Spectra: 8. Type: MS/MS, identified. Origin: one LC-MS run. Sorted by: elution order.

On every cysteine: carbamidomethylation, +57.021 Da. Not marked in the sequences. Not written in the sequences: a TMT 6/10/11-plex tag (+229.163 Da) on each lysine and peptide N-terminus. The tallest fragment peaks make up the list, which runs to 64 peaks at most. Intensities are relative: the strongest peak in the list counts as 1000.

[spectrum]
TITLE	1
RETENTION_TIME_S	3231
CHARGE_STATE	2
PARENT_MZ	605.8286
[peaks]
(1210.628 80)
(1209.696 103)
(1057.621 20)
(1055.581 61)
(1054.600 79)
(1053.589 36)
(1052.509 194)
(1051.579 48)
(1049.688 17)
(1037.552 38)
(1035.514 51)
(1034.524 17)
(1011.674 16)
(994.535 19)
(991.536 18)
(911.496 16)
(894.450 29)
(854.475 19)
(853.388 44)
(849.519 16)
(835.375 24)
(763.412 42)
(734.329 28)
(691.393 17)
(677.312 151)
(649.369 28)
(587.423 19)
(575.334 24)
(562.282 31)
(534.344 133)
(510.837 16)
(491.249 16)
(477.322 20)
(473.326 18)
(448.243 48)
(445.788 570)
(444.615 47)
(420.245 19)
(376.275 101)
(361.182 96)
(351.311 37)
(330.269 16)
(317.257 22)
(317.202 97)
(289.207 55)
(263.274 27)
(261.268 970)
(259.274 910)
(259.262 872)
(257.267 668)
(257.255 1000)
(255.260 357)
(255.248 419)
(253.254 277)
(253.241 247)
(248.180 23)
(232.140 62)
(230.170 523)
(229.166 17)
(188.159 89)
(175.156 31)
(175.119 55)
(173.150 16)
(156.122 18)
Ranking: {"SMNDGTK": "90%"}
Theoretical neutral mass: 1209.6429 Da | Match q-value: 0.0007 | Species: Mytilus galloprovincialis
Interpreted peaks:
376.275 → y1
477.322 → y2
534.344 → y3
649.369 → y4
763.412 → y5
894.450 → y6
317.202 → b1
448.243 → b2
562.282 → b3
677.312 → b4
734.329 → b5
835.375 → b6
289.207 → a1
420.245 → a2
230.170 → intact tag

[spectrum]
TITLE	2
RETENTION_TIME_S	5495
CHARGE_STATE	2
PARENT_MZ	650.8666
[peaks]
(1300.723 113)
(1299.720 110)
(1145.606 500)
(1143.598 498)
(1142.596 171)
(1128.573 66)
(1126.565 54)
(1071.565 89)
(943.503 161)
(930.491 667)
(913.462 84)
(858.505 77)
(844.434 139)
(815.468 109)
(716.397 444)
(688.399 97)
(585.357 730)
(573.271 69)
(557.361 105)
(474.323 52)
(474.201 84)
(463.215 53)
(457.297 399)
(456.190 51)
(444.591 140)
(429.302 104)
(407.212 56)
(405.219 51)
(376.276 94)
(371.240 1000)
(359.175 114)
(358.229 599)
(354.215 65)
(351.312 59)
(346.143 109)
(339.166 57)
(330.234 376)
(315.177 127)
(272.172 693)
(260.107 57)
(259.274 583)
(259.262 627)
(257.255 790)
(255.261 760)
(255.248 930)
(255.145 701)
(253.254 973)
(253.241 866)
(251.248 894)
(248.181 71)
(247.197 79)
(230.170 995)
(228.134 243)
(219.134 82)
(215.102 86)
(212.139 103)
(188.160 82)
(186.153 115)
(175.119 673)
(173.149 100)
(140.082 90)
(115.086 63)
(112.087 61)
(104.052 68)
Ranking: {"QVQMVDVPR": "99%"}
Theoretical neutral mass: 1299.7172 Da | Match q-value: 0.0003 | Species: Mytilus galloprovincialis
Interpreted peaks:
175.119 → y1
272.172 → y2
371.240 → y3
844.434 → y7
943.503 → y8
358.229 → b1
457.297 → b2
585.357 → b3
716.397 → b4
815.468 → b5
930.491 → b6
255.145 → y2-NH3
354.215 → y3-NH3
913.462 → b6-NH3
330.234 → a1
429.302 → a2
557.361 → a3
688.399 → a4
1300.723 → prec
346.143 → internal MVD
359.175 → internal VQM
474.201 → internal QMVD
104.052 → M immonium
112.087 → R-NH3 immonium
230.170 → intact tag

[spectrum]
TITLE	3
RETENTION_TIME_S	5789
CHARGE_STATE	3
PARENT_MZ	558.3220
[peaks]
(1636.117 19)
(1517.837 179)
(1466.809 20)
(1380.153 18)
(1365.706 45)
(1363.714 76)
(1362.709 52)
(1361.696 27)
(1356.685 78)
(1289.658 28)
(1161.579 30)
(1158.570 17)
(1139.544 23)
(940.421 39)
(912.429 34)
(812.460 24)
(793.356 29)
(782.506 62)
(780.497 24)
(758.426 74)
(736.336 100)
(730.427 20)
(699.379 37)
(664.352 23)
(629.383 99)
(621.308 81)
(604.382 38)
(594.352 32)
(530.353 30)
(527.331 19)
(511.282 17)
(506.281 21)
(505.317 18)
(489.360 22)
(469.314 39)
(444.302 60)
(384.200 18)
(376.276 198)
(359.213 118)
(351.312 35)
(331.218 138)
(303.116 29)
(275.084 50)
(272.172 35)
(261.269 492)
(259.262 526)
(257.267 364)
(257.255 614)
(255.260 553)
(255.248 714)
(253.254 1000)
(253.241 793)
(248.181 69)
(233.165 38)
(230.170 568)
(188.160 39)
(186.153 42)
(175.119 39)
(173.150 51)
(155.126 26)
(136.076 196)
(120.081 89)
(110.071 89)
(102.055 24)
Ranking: {"EFDDGFKK": "90%"}
Theoretical neutral mass: 1671.9441 Da | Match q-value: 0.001 | Species: Mytilus galloprovincialis
Interpreted peaks:
376.276 → y1
469.314 → y4^2+
359.213 → b1
506.281 → b2
621.308 → b3
736.336 → b4
793.356 → b5
940.421 → b6
331.218 → a1
912.429 → a6
102.055 → E immonium
120.081 → F immonium
230.170 → intact tag

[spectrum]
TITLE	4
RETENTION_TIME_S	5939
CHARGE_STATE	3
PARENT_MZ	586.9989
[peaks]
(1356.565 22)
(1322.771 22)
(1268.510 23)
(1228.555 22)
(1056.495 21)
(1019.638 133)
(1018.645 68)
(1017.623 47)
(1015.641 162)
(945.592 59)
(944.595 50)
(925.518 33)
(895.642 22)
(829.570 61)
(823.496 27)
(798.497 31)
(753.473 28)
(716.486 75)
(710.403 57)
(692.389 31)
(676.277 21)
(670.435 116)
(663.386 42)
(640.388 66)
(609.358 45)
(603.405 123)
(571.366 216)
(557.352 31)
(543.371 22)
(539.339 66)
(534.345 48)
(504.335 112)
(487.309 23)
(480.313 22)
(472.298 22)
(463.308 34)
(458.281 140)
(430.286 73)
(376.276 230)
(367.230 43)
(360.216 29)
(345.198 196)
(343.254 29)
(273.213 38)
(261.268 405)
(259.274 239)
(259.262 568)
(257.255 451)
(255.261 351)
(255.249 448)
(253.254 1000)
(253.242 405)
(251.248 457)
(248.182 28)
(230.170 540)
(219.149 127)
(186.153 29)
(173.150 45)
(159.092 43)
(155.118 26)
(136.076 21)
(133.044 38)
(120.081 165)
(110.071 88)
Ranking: {"HLETLCLEASK": "90%"}
Theoretical neutral mass: 1757.9752 Da | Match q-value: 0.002 | Species: Mytilus galloprovincialis
Interpreted peaks:
376.276 → y1
463.308 → y2
534.345 → y3
663.386 → y4
367.230 → b1
480.313 → b2
609.358 → b3
710.403 → b4
692.389 → b4-H2O
110.071 → H immonium
133.044 → C(cam) immonium
230.170 → intact tag

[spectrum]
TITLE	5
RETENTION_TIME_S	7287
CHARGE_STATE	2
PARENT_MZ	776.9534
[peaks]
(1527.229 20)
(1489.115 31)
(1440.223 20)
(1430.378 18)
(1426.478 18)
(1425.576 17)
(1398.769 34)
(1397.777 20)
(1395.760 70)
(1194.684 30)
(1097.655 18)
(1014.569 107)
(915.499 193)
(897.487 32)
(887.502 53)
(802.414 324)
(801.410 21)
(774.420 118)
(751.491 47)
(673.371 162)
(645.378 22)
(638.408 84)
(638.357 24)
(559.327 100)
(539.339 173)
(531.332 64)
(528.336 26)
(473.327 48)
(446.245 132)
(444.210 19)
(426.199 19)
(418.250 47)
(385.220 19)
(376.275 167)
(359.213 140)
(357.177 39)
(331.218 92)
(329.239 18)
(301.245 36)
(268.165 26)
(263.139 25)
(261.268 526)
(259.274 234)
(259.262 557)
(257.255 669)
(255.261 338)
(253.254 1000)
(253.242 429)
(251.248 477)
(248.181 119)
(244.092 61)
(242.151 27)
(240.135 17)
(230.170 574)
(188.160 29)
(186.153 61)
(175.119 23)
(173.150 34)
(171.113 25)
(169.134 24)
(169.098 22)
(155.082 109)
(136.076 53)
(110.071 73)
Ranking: {"ESLNELVYK": "99%"}
Theoretical neutral mass: 1551.8914 Da | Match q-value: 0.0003
Interpreted peaks:
376.275 → y1
539.339 → y2
638.408 → y3
751.491 → y4
1194.684 → y8
359.213 → b1
446.245 → b2
559.327 → b3
673.371 → b4
802.414 → b5
915.499 → b6
1014.569 → b7
897.487 → b6-H2O
331.218 → a1
418.250 → a2
531.332 → a3
645.378 → a4
774.420 → a5
887.502 → a6
357.177 → internal LNE
444.210 → internal SLNE
136.076 → Y immonium
230.170 → intact tag

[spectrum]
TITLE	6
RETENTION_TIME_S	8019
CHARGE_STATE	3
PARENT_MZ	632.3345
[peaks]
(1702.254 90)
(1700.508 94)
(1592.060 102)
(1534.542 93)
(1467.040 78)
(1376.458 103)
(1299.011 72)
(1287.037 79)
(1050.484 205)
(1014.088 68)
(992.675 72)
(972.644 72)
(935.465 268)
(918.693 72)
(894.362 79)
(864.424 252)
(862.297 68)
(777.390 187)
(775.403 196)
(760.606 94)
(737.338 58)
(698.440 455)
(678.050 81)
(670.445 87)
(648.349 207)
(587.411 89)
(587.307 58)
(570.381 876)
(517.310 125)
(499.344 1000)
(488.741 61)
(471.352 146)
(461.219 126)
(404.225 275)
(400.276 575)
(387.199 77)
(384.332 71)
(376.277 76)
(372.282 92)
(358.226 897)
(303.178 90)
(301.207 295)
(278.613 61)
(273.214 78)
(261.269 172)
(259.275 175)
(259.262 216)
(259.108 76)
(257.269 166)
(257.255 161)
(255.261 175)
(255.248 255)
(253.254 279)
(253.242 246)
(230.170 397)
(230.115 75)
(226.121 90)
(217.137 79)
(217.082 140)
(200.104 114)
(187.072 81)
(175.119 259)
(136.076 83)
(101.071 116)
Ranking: {"AVVAQFDASEMITQR": "99%"}
Theoretical neutral mass: 1893.9821 Da | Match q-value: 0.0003 | Species: Mytilus galloprovincialis
Interpreted peaks:
175.119 → y1
303.178 → y2
404.225 → y3
517.310 → y4
648.349 → y5
777.390 → y6
864.424 → y7
935.465 → y8
1050.484 → y9
301.207 → b1
400.276 → b2
499.344 → b3
570.381 → b4
698.440 → b5
387.199 → y3-NH3
273.214 → a1
372.282 → a2
471.352 → a3
670.445 → a5
187.072 → internal DA
200.104 → internal AQ
217.082 → internal SE
230.115 → internal TQ
101.071 → Q immonium
230.170 → intact tag

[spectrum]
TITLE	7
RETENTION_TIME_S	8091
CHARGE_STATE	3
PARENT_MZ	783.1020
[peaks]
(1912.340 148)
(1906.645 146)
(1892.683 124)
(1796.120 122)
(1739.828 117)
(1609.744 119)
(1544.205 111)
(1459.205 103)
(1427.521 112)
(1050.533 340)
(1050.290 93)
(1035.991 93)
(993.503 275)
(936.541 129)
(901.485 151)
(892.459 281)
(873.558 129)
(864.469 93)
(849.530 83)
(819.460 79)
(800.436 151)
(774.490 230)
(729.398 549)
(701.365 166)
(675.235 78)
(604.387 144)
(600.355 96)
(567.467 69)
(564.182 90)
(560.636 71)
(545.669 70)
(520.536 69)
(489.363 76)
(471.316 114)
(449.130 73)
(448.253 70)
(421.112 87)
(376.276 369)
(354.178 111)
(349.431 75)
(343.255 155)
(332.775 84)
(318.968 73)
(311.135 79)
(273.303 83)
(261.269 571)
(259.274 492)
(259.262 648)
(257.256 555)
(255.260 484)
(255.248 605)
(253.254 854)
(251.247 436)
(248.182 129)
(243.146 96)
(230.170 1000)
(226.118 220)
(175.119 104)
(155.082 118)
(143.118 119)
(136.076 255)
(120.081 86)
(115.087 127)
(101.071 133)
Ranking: {"LQEEYTGPQQAVGLDIK": "99%"}
Theoretical neutral mass: 2346.2837 Da | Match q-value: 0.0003 | Species: Mytilus galloprovincialis
Interpreted peaks:
376.276 → y1
489.363 → y2
604.387 → y3
774.490 → y5
873.558 → y6
343.255 → b1
471.316 → b2
600.355 → b3
729.398 → b4
892.459 → b5
993.503 → b6
1050.533 → b7
864.469 → a5
354.178 → internal PQQ
101.071 → Q immonium
136.076 → Y immonium
230.170 → intact tag

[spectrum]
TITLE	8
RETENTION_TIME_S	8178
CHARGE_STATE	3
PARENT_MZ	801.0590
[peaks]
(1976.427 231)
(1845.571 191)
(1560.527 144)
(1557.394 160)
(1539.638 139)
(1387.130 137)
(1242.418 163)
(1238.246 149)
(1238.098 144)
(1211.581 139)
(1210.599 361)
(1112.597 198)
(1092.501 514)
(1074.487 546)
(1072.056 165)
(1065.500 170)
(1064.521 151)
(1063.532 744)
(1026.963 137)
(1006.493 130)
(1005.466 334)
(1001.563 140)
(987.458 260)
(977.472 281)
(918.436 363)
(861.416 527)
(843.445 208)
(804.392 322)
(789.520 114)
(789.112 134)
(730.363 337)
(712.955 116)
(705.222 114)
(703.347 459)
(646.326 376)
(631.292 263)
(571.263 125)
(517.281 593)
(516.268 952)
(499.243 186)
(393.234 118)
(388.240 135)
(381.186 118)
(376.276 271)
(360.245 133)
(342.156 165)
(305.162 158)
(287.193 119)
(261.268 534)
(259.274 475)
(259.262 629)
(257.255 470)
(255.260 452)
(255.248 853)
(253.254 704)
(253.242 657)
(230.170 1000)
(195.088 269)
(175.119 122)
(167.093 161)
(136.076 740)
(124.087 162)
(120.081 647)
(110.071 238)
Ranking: {"GTEEGTGGSSVFGYIVDGHFR": "99%"}
Theoretical neutral mass: 2400.1549 Da | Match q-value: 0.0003 | Species: Mytilus galloprovincialis
Interpreted peaks:
175.119 → y1
516.268 → y4
631.292 → y5
730.363 → y6
843.445 → y7
1063.532 → y9
1210.599 → y10
287.193 → b1
388.240 → b2
517.281 → b3
646.326 → b4
703.347 → b5
804.392 → b6
861.416 → b7
918.436 → b8
1005.466 → b9
1092.501 → b10
305.162 → y2-NH3
499.243 → y4-NH3
987.458 → b9-H2O
1074.487 → b10-H2O
360.245 → a2
977.472 → a9
167.093 → internal GH-CO
195.088 → internal GH
342.156 → internal GHF
110.071 → H immonium
120.081 → F immonium
136.076 → Y immonium
230.170 → intact tag

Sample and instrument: Organism of origin: Mytilus galloprovincialis. The study tests how two cryoprotectants, dimethyl sulfoxide and ethylene glycol, affect Mediterranean mussel oocytes, either alone with flash freezing or followed by monitored slow freezing, against seawater controls. Oocytes from four females were split into five treatments. The 20 samples were TMT-labelled and pooled, so each run holds a mix of conditions. Sample conditions: material: oocytes; multiplexed conditions: seawater control, DMSO 1.5 M, ethylene glycol 1.5 M, each cryoprotectant with flash freezing or monitored slow freezing; fraction: 4. Digestion: trypsin. MS instrument: LTQ Orbitrap Elite.